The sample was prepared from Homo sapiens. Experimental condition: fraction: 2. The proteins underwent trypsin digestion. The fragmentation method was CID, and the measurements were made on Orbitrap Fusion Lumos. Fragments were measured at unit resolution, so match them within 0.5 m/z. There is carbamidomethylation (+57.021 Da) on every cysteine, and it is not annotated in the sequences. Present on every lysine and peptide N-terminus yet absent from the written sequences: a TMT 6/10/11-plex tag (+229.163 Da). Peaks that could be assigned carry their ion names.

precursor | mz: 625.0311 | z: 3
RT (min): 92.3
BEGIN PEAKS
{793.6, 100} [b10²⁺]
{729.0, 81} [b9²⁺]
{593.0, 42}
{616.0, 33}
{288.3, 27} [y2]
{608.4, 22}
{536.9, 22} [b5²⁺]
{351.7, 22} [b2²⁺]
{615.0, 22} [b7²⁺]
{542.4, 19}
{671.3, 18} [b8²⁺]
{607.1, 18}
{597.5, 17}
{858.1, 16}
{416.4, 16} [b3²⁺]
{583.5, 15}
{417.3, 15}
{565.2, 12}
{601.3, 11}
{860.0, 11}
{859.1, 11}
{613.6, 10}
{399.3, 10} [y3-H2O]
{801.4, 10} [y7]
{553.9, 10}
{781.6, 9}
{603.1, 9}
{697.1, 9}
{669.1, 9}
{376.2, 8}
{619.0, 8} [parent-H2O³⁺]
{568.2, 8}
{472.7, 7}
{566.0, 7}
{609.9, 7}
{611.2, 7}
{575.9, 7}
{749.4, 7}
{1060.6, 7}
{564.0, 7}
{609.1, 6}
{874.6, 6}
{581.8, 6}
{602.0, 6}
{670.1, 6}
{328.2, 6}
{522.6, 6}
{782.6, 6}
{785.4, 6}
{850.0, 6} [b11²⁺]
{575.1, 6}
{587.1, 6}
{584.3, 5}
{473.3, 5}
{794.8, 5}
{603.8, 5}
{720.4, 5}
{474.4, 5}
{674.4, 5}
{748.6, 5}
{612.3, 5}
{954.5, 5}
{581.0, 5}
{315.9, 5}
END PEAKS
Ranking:
  KDEIQGVIDEIR - 99%
PTMs: only the fixed ones
Elemental formula: C76[13C]8H143N19[15N]2O26
Monoisotopic mass: 1872.0722 Da
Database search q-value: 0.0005
Precursor neutral mass: 1872.071 Da
Order taken from the database: K1-D2, I4-Q5, G6-V7